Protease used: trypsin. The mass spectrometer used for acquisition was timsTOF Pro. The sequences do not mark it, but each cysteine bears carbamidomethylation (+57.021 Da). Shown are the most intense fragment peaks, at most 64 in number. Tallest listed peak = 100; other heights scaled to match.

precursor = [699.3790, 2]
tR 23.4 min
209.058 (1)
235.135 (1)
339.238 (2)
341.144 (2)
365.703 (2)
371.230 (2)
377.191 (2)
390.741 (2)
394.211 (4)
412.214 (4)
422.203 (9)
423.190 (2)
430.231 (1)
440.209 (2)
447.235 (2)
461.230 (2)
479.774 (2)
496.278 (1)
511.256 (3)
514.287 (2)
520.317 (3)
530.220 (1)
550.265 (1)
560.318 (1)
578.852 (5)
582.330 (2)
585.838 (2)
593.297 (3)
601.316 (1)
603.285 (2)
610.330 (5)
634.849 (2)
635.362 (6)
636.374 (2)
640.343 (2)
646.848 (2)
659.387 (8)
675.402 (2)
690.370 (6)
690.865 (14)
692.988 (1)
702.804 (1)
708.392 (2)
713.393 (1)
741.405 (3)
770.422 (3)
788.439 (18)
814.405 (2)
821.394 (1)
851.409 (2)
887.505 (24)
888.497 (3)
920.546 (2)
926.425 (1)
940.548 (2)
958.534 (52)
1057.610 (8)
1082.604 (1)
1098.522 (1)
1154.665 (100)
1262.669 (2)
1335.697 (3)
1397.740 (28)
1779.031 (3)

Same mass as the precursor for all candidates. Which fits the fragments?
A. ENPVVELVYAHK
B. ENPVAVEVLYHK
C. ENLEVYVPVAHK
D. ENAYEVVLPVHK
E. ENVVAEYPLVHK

B fits best. For the b and y ions, the match counts are 8 for A, 14 for B, 2 for C, 3 for D and 2 for E.

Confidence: near certain, 99%
Peaks accounted for:
341.144 b(3)
422.203 b(4)-H2O
423.190 b(4)-NH3
440.209 b(4)
447.235 y(3)
479.774 y(8)^2
496.278 int(PVAVE)
511.256 b(5)
560.318 y(4)
582.330 a(6)
593.297 b(6)-NH3
610.330 b(6)
634.849 y(11)^2
659.387 y(5)
690.370 p-H2O^2
690.865 p-NH3^2
770.422 y(6)-H2O
788.439 y(6)
821.394 b(8)-NH3
887.505 y(7)
958.534 y(8)
1057.610 y(9)
1154.665 y(10)
1397.740 p